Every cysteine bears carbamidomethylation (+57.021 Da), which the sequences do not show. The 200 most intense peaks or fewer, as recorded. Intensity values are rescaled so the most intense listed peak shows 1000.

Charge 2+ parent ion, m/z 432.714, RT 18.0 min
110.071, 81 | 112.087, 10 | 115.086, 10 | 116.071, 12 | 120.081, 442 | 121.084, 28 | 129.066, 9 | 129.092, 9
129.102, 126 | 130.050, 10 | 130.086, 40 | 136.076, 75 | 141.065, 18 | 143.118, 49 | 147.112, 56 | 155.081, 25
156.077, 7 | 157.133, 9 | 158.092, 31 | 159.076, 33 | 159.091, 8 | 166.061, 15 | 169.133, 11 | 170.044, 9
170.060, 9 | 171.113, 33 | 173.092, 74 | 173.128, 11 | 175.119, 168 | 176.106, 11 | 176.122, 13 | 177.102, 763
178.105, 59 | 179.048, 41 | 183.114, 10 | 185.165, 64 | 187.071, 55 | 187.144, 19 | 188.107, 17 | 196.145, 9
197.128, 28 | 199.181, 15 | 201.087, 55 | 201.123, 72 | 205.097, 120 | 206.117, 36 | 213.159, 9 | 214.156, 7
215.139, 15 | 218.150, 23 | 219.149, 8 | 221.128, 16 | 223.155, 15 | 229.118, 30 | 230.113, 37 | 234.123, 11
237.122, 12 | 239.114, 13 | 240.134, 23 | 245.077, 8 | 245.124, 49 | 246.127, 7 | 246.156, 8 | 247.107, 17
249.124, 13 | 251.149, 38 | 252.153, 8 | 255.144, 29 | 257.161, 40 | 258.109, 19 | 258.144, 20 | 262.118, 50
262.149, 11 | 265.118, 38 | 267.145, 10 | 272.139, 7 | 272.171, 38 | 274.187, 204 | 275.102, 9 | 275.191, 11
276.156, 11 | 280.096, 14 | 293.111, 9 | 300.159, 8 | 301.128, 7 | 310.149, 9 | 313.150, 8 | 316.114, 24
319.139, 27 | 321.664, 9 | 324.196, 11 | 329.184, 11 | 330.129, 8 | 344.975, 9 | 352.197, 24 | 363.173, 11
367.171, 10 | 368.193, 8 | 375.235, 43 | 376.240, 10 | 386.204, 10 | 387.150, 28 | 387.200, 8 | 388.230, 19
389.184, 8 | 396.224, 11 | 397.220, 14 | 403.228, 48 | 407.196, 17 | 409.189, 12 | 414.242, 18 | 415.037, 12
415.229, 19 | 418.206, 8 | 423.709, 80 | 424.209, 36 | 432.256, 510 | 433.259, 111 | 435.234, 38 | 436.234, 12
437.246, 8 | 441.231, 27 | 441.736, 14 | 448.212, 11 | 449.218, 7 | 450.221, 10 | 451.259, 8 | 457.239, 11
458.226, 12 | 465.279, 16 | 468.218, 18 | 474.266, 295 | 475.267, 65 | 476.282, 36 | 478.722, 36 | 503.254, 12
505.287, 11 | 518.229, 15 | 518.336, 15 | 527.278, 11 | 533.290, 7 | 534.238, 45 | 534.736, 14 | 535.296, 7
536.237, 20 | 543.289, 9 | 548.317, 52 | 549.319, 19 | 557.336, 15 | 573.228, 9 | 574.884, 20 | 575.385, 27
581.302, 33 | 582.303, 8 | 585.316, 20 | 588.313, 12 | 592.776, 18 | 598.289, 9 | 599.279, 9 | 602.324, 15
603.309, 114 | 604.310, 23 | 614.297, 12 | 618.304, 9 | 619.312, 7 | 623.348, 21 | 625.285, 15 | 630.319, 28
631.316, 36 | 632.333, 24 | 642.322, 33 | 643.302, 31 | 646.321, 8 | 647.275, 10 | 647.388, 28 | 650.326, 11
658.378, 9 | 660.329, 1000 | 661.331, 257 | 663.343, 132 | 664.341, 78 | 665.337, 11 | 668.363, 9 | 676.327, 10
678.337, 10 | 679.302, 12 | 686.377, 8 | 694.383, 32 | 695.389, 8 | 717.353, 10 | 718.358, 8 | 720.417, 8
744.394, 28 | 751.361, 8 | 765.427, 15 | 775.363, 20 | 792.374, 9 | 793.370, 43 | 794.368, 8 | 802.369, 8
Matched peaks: y6+ at 660.329, a2+ at 177.102, F immonium at 120.081, y4+ at 474.266, y6+ isotope at 661.331, y2+ at 274.187, y1+ at 175.119, b2+ at 205.097, y5+ at 603.309, parent-H2O++ at 423.709, int EA-CO at 173.092, int EV-CO at 201.123, y4+ isotope at 475.267, a2+ isotope at 178.105, int GE at 187.071, int EA at 201.087, b3+ at 262.118, y3+ at 403.228, y2-NH3+ at 257.161, parent-H2O++ isotope at 424.209, y6-H2O+ at 642.322, int GE-CO at 159.076, y1-NH3+ at 158.092, y6-NH3+ at 643.302, int EV at 229.118, F immonium isotope at 121.084, int GEAE at 387.150, y5+ isotope at 604.310, int GEA at 258.109, y1+ isotope at 176.122, a3+ at 234.123, y4-NH3+ at 457.239, y2+ isotope at 275.191, y3-NH3+ at 386.204, R-NH3 immonium at 112.087, b6-H2O+ at 573.228, y6-H2O++ at 321.664, int EAE at 330.129
Suggested sequence: GFGEAEVR
Confidence: secure
Modifications: none
Formula: C37H57N11O13
Calculated monoisotopic mass: 863.4137 Da
Explained intensity: 54%
Stretches of unproven order: G1-F2

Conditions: The enzyme used for digestion was trypsin. For these measurements the instrument was LTQ Orbitrap and fragmentation was done by HCD.